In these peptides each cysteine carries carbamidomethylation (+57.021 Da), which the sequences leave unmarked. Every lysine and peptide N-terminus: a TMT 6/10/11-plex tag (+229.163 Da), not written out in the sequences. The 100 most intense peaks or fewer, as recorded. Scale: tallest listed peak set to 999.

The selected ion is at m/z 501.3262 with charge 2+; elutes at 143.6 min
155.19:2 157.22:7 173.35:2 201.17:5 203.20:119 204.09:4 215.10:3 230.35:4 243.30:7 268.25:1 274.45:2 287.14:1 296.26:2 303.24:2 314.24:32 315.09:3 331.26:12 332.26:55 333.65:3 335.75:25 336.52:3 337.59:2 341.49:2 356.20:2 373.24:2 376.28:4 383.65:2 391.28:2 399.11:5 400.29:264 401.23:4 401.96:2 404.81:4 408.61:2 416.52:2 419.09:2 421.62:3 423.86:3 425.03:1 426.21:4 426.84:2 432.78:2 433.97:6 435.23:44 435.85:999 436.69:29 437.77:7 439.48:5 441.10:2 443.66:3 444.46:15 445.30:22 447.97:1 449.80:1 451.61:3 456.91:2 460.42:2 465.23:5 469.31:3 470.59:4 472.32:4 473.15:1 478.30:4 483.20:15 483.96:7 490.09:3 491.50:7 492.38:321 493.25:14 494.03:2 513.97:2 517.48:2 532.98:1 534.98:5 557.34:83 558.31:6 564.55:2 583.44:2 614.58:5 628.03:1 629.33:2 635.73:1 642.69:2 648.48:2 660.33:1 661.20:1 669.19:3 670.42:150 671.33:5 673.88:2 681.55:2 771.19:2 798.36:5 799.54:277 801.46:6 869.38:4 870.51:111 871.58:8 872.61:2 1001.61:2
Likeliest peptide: TLLLEAL [uncertain]; else TIIIEAL [outside chance]
I/L variants: identical fragment masses.
Measured neutral mass: 1000.638 Da
Peak identities, taking the likeliest candidate: 203.20 -> y2, 314.24 -> y3-H2O, 332.26 -> y3, 445.30 -> y4, 492.38 -> precursor-H2O(2+), 557.34 -> b3, 558.31 -> b3 isotope, 670.42 -> b4, 671.33 -> b4 isotope, 799.54 -> b5, 870.51 -> b6, 871.58 -> b6 isotope

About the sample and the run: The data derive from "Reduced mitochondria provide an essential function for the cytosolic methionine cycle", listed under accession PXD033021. Species sampled: Paratrimastix pyriformis. Experimental condition: material: cells; tmt channels: differential centrifugation subcellular fractions (LOPIT). The protease used was trypsin. Acquisition: CID on Orbitrap Fusion. Fragment tolerance: 0.5 m/z.